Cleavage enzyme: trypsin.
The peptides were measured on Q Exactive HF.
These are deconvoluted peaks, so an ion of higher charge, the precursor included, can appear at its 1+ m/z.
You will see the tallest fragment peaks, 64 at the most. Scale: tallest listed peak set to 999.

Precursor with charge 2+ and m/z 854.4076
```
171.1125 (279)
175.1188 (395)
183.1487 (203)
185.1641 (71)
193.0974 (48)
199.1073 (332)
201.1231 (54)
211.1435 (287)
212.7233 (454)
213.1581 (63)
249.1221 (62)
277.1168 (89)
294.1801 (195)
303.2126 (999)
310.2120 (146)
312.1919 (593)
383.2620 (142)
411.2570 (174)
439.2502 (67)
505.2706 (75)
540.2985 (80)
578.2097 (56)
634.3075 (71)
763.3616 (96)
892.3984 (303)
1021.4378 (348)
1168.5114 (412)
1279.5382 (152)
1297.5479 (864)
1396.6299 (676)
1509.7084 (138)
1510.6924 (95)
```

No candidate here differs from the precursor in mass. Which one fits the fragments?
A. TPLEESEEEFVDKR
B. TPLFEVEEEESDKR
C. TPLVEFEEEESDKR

C. Ion types: b and y; matched: 6 for A, 11 for B and 15 for C.

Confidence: 99%
Ion assignments:
171.1125: a2+
175.1188: y1+
183.1487: internal-PL-CO
185.1641: internal-LV-CO
199.1073: b2+
211.1435: internal-PL
213.1581: internal-LV
249.1221: internal-EF-CO
277.1168: internal-EF
294.1801: b3-H2O+
303.2126: y2+
310.2120: internal-PLV
312.1919: b3+
383.2620: a4+
411.2570: b4+
505.2706: y4+
540.2985: b5+
634.3075: y5+
763.3616: y6+
892.3984: y7+
1021.4378: y8+
1168.5114: y9+
1279.5382: y10-H2O+
1297.5479: y10+
1396.6299: y11+
1509.7084: y12+